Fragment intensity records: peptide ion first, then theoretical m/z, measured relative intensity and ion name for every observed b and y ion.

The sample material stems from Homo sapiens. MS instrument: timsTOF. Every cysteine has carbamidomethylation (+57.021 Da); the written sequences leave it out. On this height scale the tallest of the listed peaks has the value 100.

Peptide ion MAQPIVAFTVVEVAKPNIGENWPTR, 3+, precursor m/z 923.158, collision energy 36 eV
• m/z 331.143 (I 69) [b3]
• m/z 541.280 (I 45) [b5]
• m/z 559.299 (I 35) [y4]
• m/z 592.296 (I 81) [y10++]
• m/z 640.349 (I 22) [b6]
• m/z 711.386 (I 100) [b7]
• m/z 805.918 (I 18) [y14++]
• m/z 955.510 (I 32) [y17++]
• m/z 1029.044 (I 38) [y18++]
• m/z 1064.563 (I 29) [y19++]
• m/z 1114.097 (I 33) [y20++]
• m/z 1170.639 (I 79) [y21++]
• m/z 1183.585 (I 32) [y10]
• m/z 1198.128 (I 34) [b22++]
• m/z 1219.166 (I 69) [y22++]
• m/z 1385.750 (I 22) [b13]

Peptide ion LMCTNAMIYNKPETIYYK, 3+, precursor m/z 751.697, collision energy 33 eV
• m/z 245.132 (I 38) [b2]
• m/z 405.162 (I 41) [b3]
• m/z 586.324 (I 46) [y4]
• m/z 659.838 (I 81) [y10++]
• m/z 691.290 (I 18) [b6]
• m/z 716.380 (I 55) [y11++]
• m/z 822.331 (I 26) [b7]
• m/z 913.467 (I 25) [y7]
• m/z 924.964 (I 55) [y15++]
• m/z 1004.979 (I 100) [y16++]
• m/z 1070.499 (I 43) [y17++]
• m/z 1155.604 (I 38) [y9]

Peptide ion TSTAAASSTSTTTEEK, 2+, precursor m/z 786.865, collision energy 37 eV
• m/z 290.135 (I 41) [b3]
• m/z 361.172 (I 46) [b4]
• m/z 405.198 (I 18) [y3]
• m/z 432.209 (I 57) [b5]
• m/z 503.246 (I 66) [b6]
• m/z 506.246 (I 100) [y4]
• m/z 607.293 (I 36) [y5]
• m/z 795.373 (I 71) [y7]
• m/z 896.421 (I 32) [y8]
• m/z 983.453 (I 77) [y9]
• m/z 1070.485 (I 29) [y10]
• m/z 1141.522 (I 44) [y11]
• m/z 1212.559 (I 57) [y12]
• m/z 1283.596 (I 27) [y13]

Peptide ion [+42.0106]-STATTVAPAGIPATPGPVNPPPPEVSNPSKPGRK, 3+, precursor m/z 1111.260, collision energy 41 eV
• m/z 504.230 (I 100) [b5]
• m/z 535.309 (I 28) [y10++]
• m/z 603.298 (I 42) [b6]
• m/z 674.336 (I 43) [b7]
• m/z 771.388 (I 65) [b8]
• m/z 899.447 (I 77) [b10]
• m/z 1012.531 (I 31) [b11]
• m/z 1160.624 (I 42) [y23++]
• m/z 1245.677 (I 45) [y25++]
• m/z 1281.668 (I 69) [b14]
• m/z 1329.722 (I 37) [y27++]
• m/z 1365.240 (I 66) [y28++]
• m/z 1414.775 (I 45) [y29++]

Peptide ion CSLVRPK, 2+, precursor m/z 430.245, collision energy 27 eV
• m/z 244.166 (I 64) [y2]
• m/z 248.070 (I 17) [b2]
• m/z 361.154 (I 18) [b3]
• m/z 400.267 (I 19) [y3]
• m/z 499.335 (I 68) [y4]
• m/z 612.419 (I 100) [y5]
• m/z 616.324 (I 45) [b5]
• m/z 699.451 (I 97) [y6]
• m/z 713.376 (I 14) [b6]

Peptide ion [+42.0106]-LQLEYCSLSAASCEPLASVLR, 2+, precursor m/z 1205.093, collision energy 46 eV
• m/z 284.160 (I 59) [b2]
• m/z 288.203 (I 34) [y2]
• m/z 387.271 (I 28) [y3]
• m/z 397.245 (I 14) [b3]
• m/z 474.303 (I 89) [y4]
• m/z 526.287 (I 34) [b4]
• m/z 545.341 (I 100) [y5]
• m/z 658.425 (I 31) [y6]
• m/z 689.350 (I 50) [b5]
• m/z 755.477 (I 50) [y7]
• m/z 849.381 (I 34) [b6]
• m/z 884.520 (I 37) [y8]
• m/z 936.413 (I 27) [b7]
• m/z 1044.551 (I 30) [y9]
• m/z 1049.497 (I 31) [b8]
• m/z 1131.583 (I 69) [y10]
• m/z 1136.529 (I 28) [b9]
• m/z 1202.620 (I 41) [y11]
• m/z 1207.566 (I 19) [b10]
• m/z 1273.657 (I 20) [y12]
• m/z 1278.604 (I 27) [b11]
• m/z 1360.689 (I 21) [y13]
• m/z 1525.666 (I 20) [b13]

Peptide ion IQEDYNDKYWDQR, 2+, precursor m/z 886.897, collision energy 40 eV
• m/z 242.150 (I 64) [b2]
• m/z 303.178 (I 52) [y2]
• m/z 418.204 (I 46) [y3]
• m/z 486.219 (I 52) [b4]
• m/z 604.284 (I 46) [y4]
• m/z 767.347 (I 100) [y5]
• m/z 878.353 (I 56) [b7]
• m/z 895.442 (I 24) [y6]
• m/z 1006.448 (I 40) [b8]
• m/z 1010.469 (I 31) [y7]
• m/z 1124.512 (I 48) [y8]
• m/z 1169.511 (I 26) [b9]
• m/z 1355.590 (I 39) [b10]
• m/z 1470.617 (I 41) [b11]
• m/z 1531.645 (I 24) [y11]

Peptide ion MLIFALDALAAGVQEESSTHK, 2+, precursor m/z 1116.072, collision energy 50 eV
• m/z 358.216 (I 54) [b3]
• m/z 804.432 (I 64) [b7]
• m/z 1044.496 (I 81) [y9]
• m/z 1059.591 (I 62) [b10]
• m/z 1101.517 (I 66) [y10]
• m/z 1243.591 (I 100) [y12]
• m/z 1356.675 (I 27) [y13]

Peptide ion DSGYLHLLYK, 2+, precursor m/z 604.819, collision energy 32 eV
• m/z 260.088 (I 33) [b3]
• m/z 310.176 (I 31) [y2]
• m/z 423.151 (I 100) [b4]
• m/z 423.260 (I 48) [y3]
• m/z 536.235 (I 73) [b5]
• m/z 536.344 (I 38) [y4]
• m/z 673.294 (I 42) [b6]
• m/z 673.403 (I 76) [y5]
• m/z 786.378 (I 99) [b7]
• m/z 786.487 (I 53) [y6]
• m/z 899.462 (I 29) [b8]
• m/z 949.551 (I 33) [y7]
• m/z 1006.572 (I 49) [y8]
• m/z 1062.526 (I 45) [b9]
• m/z 1093.604 (I 56) [y9]

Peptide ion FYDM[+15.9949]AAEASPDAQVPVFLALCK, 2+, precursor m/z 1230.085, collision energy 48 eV
• m/z 644.238 (I 77) [b5]
• m/z 715.276 (I 68) [b6]
• m/z 751.417 (I 100) [y6]
• m/z 915.355 (I 75) [b8]
• m/z 947.538 (I 34) [y8]
• m/z 1002.387 (I 35) [b9]
• m/z 1413.563 (I 65) [b13]
• m/z 1457.782 (I 54) [y13]

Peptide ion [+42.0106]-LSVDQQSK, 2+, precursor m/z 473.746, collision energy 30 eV
• m/z 234.145 (I 28) [y2]
• m/z 243.134 (I 49) [b2]
• m/z 342.202 (I 21) [b3]
• m/z 585.288 (I 30) [b5]
• m/z 605.289 (I 100) [y5]
• m/z 704.357 (I 73) [y6]
• m/z 713.346 (I 18) [b6]